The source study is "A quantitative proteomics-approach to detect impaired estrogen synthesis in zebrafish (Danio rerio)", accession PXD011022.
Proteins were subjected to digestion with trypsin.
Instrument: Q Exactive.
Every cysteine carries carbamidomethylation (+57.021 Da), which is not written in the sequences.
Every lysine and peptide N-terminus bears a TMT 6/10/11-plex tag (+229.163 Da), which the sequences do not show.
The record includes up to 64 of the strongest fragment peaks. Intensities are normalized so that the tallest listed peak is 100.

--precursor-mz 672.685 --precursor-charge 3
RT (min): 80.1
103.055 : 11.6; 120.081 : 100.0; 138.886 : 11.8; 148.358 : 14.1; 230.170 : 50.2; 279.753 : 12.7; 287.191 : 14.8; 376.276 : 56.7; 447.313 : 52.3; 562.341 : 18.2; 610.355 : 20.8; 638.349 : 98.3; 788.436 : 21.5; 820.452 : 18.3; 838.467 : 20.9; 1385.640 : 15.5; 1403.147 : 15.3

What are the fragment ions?
376.276: y1, 447.313: y2, 562.341: y3, 788.436: y5, 287.191: b1, 638.349: b4, 838.467: b6, 820.452: b6-H2O, 610.355: a4, 120.081: imm F, 230.170: whole tag

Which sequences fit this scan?
GFGFVTFENPEDAK
Assignment confidence: 99%

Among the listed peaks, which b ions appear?
b1, b4 and b6.

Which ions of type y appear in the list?
y1, y2, y3 and y5.